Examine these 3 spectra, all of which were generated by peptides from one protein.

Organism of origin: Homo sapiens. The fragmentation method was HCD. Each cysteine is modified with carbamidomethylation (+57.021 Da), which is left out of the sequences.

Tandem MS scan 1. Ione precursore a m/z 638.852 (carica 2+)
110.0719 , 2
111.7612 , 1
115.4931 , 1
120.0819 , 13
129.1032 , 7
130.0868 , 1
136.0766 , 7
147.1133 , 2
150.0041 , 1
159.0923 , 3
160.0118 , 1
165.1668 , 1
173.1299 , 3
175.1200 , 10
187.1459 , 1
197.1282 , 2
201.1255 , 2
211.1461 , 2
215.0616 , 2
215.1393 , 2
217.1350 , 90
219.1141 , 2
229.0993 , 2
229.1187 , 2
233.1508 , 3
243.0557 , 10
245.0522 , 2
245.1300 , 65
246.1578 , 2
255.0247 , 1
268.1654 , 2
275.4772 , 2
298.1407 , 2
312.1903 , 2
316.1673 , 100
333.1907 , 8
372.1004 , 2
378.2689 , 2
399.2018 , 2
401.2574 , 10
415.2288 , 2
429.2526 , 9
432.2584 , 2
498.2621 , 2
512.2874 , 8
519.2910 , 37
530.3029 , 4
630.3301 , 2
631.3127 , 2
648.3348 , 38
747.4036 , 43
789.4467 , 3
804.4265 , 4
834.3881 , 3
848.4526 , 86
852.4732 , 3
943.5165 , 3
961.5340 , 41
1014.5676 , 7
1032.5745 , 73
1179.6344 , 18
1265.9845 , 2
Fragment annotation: 175.1200 is y1, 246.1578 is y2, 333.1907 is y3, 432.2584 is y4, 519.2910 is y5, 648.3348 is y6, 747.4036 is y7, 848.4526 is y8, 961.5340 is y9, 1032.5745 is y10, 1179.6344 is y11, 245.1300 is b2, 316.1673 is b3, 429.2526 is b4, 530.3029 is b5, 415.2288 is y4-NH3, 631.3127 is y6-NH3, 1014.5676 is y10-H2O, 512.2874 is b5-H2O, 217.1350 is a2, 401.2574 is a4, 173.1299 is int TV-CO, 187.1459 is int LT-CO, 197.1282 is int LT-H2O, 201.1255 is int TV, 215.1393 is int LT, 219.1141 is int FA, 229.1187 is int VE, 120.0819 is imm(F)
Best hit: PFALTVESVSAR (firm)

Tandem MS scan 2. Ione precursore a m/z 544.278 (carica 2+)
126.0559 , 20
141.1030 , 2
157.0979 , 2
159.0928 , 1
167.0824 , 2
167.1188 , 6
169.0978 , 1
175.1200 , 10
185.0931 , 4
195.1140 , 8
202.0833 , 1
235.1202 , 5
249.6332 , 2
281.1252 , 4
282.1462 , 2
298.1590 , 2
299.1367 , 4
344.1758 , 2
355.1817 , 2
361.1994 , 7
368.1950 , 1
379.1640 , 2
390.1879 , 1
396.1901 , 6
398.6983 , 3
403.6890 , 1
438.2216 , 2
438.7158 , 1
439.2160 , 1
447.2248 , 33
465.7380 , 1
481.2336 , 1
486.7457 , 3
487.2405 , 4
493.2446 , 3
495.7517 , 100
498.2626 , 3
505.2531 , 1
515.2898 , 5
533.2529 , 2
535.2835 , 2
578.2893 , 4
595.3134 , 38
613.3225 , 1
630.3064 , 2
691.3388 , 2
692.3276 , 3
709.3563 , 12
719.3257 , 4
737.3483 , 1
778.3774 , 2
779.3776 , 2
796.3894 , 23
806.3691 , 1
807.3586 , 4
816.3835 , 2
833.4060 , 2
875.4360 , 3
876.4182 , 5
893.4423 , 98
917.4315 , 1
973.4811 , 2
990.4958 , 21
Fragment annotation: 175.1200 is y1, 361.1994 is y2, 498.2626 is y3, 595.3134 is y4, 298.1590 is y4++, 709.3563 is y5, 355.1817 is y5++, 796.3894 is y6, 398.6983 is y6++, 893.4423 is y7, 447.2248 is y7++, 990.4958 is y8, 495.7517 is y8++, 195.1140 is b2, 493.2446 is b5, 344.1758 is y2-NH3, 481.2336 is y3-NH3, 578.2893 is y4-NH3, 692.3276 is y5-NH3, 778.3774 is y6-H2O, 390.1879 is y6-NH3++, 875.4360 is y7-H2O, 876.4182 is y7-NH3, 438.2216 is y7-H2O++, 438.7158 is y7-NH3++, 486.7457 is y8-H2O++, 487.2405 is y8-NH3++, 167.1188 is a2, 157.0979 is int PS-CO, 167.0824 is int PS-H2O, 185.0931 is int PS, 202.0833 is int SN, 235.1202 is int PH, 281.1252 is int PSN-H2O, 282.1462 is int PPS, 299.1367 is int PSN, 396.1901 is int PPSN, 533.2529 is int PSNPH, 630.3064 is int PPSNPH, 719.3257 is int PSNPHW, 159.0928 is imm(W), 439.2160 is y7-NH3++ M+1
Best hit: PPPSNPHWR (firm)

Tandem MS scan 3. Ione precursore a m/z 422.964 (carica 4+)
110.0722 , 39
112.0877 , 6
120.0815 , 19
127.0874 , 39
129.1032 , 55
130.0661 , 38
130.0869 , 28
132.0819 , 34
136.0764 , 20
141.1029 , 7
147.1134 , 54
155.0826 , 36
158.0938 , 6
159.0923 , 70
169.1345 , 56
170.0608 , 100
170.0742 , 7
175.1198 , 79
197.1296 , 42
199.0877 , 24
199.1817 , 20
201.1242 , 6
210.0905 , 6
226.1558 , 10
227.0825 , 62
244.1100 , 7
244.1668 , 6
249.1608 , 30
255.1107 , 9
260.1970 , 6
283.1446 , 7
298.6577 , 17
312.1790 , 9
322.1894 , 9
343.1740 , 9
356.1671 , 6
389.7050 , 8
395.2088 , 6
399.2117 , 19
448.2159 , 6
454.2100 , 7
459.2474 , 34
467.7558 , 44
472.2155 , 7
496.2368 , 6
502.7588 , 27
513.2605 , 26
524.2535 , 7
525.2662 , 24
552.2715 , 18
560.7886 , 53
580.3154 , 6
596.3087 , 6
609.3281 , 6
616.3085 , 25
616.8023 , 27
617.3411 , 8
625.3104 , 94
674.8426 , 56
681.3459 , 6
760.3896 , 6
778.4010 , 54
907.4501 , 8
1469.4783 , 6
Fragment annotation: 175.1198 is y1, 312.1790 is y2, 399.2117 is y3, 513.2605 is y4, 681.3459 is y6, 778.4010 is y7, 389.7050 is y7++, 467.7558 is y8++, 525.2662 is y9++, 560.7886 is y10++, 625.3104 is y11++, 674.8426 is y12++, 244.1100 is b2, 158.0938 is y1-NH3, 760.3896 is y7-H2O, 459.2474 is y8-NH3++, 552.2715 is y10-NH3++, 616.3085 is y11-H2O++, 616.8023 is y11-NH3++, 496.2368 is b9-NH3++, 127.0874 is int GP-CO, 155.0826 is int GP, 169.1345 is int PV-CO, 197.1296 is int PV, 283.1446 is int PAN, 343.1740 is int ADR, 472.2155 is int EADR, 110.0722 is imm(H), 112.0877 is imm(R-NH3), 159.0923 is imm(W)
Best hit: WGPVEADRPPANSHR (firm)

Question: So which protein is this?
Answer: Zinc finger protein 843 (ZNF843, Q8N446).

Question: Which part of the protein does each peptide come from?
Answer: PFALTVESVSAR (5-16), WGPVEADRPPANSHR (126-140), PPPSNPHWR (319-327).

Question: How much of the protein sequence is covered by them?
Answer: Coverage by residue: 36 of 348 (10%).